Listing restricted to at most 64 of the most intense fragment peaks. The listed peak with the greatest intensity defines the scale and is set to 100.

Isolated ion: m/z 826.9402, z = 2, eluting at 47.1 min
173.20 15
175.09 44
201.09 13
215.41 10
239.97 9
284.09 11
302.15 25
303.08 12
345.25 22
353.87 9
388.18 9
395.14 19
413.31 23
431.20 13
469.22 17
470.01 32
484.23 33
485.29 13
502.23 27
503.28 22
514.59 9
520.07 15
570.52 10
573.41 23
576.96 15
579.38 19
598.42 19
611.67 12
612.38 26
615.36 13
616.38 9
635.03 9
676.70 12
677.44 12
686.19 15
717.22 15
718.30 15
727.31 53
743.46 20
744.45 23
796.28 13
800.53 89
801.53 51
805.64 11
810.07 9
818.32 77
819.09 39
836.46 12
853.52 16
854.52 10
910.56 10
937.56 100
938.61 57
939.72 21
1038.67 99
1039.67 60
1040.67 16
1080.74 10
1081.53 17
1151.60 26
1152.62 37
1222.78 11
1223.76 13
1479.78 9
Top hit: SLTEALTHGGIANNVR
Estimated probability: 99%
Formula: C69H117N23O24
Mass error: +1.0 ppm
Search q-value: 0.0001
Protein match: CTP synthase (pyrG, B7KUU9)
Location: 307-322
Protein's organism: Methylorubrum extorquens
Observed mass: 1651.866 Da
Stretches of unproven order: S1-L2, A5-L6, G10-I11, A12-N13, N14-V15
Ion assignments:
173.20 15 a2
175.09 44 y1
201.09 13 b2
215.41 10 none
239.97 9 none
284.09 11 b3-H2O
302.15 25 b3
303.08 12 none
345.25 22 none
353.87 9 none
388.18 9 y3
395.14 19 none
413.31 23 none
431.20 13 b4
469.22 17 y9^2
470.01 32 none
484.23 33 b5-H2O or y4-H2O
485.29 13 none
502.23 27 y4 or b5
503.28 22 none
514.59 9 none
520.07 15 none
570.52 10 none
573.41 23 y5
576.96 15 none
579.38 19 none
598.42 19 none
611.67 12 none
612.38 26 none
615.36 13 b6
616.38 9 none
635.03 9 none
676.70 12 none
677.44 12 none
686.19 15 none
717.22 15 none
718.30 15 none
727.31 53 y14^2
743.46 20 y7
744.45 23 none
796.28 13 none
800.53 89 y8
801.53 51 y8 M+1
805.64 11 none
810.07 9 none
818.32 77 precursor-H2O^2
819.09 39 none
836.46 12 none
853.52 16 b8
854.52 10 b8 M+1
910.56 10 b9
937.56 100 y9
938.61 57 y9 M+1
939.72 21 none
1038.67 99 y10
1039.67 60 y10 M+1
1040.67 16 none
1080.74 10 none
1081.53 17 none
1151.60 26 y11 or b12
1152.62 37 none
1222.78 11 y12
1223.76 13 none
1479.78 9 none

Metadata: This one is from Methylorubrum extorquens PA1. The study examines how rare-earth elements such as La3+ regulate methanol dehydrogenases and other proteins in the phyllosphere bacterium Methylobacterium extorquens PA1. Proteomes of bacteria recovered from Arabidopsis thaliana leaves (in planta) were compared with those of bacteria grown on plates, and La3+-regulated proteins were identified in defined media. Sample conditions: strain: PA1; material: bacterial cells. Protease: trypsin. Instrument: Orbitrap Fusion; fragmentation: HCD. MS2 resolution: low (0.5 m/z tolerance).